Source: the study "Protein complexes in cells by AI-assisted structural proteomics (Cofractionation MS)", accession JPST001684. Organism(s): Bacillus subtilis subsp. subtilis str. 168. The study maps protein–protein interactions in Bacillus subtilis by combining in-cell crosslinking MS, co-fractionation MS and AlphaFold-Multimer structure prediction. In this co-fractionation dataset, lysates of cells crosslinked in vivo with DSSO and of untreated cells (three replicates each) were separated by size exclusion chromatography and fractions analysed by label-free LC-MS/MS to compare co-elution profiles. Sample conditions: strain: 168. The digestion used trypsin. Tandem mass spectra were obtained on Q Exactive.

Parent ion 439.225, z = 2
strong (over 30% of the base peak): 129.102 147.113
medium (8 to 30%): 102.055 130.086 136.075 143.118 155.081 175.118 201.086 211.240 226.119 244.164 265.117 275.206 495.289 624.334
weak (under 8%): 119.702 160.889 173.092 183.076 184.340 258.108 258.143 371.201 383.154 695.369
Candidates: {"[-17.0265]-QAAEGYKK": "very strong, 99%"}
Chemical formula: C39H60N10O13
Monoisotopic mass: 876.4341 Da
Matched intensity: 79%
Observed mass: 876.435 Da
Residues the ladder does not order: Q1-A2, G5-Y6
Ions assigned: 147.113 = y1; 275.206 = y2; 495.289 = y4; 624.334 = y5; 695.369 = y6; 183.076 = b2; 383.154 = b4; 129.102 = y1-H2O; 130.086 = y1-NH3; 155.081 = a2; 226.119 = a3; 173.092 = internal AE-CO; 201.086 = internal AE; 258.108 = internal AEG; 102.055 = imm(E); 136.075 = imm(Y)